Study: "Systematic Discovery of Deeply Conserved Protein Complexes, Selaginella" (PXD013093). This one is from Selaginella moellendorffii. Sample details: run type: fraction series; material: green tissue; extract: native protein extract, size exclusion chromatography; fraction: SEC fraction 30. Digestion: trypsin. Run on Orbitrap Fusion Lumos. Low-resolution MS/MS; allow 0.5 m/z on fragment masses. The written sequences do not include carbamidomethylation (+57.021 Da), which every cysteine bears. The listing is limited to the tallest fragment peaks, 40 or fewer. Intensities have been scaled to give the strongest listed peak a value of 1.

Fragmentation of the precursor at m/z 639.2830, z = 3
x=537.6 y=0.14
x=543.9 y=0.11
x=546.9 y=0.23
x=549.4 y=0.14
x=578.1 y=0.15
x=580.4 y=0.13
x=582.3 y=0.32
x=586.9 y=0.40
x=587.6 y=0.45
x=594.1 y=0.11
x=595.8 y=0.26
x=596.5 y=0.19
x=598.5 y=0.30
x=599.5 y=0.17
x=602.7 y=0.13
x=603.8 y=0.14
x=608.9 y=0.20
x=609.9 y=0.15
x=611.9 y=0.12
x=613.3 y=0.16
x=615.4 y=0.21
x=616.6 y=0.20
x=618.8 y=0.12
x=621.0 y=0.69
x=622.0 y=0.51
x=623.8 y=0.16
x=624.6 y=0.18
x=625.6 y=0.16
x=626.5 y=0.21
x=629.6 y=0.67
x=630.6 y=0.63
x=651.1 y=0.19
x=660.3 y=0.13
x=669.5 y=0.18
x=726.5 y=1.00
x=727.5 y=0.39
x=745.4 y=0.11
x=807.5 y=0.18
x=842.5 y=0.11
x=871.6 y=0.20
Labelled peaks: y4 (598.5), b12 2+ (624.6), b13 2+ (660.3), y5 (669.5), y6 (726.5), y6 iso1 (727.5), b16 2+ (871.6)
Peptide call: TKAESNEDESVGAFM(ox)ER
Confidence in the match: very likely
Modifications: oxidation on M15
Elemental formula: C77H122N22O33S
Bond coverage: 4 of 16
Residues the ladder does not order: T1-V11, F14-E16